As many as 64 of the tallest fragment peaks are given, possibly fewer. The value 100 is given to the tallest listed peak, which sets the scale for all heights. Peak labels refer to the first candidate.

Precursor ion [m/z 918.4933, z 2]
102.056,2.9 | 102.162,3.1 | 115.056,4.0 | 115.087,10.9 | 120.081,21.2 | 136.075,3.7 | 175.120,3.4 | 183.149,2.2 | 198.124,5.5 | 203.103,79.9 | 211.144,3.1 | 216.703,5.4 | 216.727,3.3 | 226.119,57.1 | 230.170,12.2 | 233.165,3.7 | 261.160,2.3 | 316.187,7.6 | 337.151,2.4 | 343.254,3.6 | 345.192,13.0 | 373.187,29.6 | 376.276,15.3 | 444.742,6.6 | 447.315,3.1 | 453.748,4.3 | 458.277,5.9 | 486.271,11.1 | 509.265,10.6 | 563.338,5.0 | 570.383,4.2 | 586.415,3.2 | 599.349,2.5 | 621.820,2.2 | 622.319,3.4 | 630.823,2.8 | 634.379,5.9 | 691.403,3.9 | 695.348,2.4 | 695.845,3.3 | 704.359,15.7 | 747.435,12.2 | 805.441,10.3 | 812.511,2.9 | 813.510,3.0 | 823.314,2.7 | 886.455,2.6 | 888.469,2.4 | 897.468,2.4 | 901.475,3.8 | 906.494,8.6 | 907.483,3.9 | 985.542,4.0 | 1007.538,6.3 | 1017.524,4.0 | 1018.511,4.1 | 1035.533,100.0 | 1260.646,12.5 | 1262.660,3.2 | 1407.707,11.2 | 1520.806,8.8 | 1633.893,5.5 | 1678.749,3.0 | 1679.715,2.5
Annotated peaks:
y2: 203.10
y3: 316.19
b1: 343.25
b3: 563.34
b4: 634.38
b5: 691.40
b6: 805.44
b7: 906.49
b8: 1035.53
b10: 1260.65
b11: 1407.71
b12: 1520.81
b13: 1633.89
b7-H2O: 888.47
b8-H2O: 1017.52
b8-NH3: 1018.51
a8: 1007.54
internal-IP-CO: 183.15
internal-PQ-CO: 198.12
internal-IP: 211.14
internal-PQ: 226.12
internal-FI-CO: 233.17
internal-FI: 261.16
internal-PQF: 373.19
internal-PQFI: 486.27
immonium E: 102.06
immonium F: 120.08
immonium Y: 136.08
intact tag: 230.17
Call: [TMT6plex]-LGYAGNTEPQFIIPS (very high)
Mods: a TMT 6/10/11-plex tag on the N-terminus
Elemental formula: C82[13C]4H131N18[15N]O25
Calculated monoisotopic mass: 1834.9668 Da
Matched intensity: 71%
Termini: one end was not made by the enzyme

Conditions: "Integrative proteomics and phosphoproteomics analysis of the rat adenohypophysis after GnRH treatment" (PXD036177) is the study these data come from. Sampled organism(s): Rattus norvegicus. Recorded for this sample: material: adenohypophysis; multiplexed conditions: negative control and GnRH (gonadorelin) treated. The sample was digested using trypsin. The spectra come from Q Exactive HF, and fragmentation was by HCD.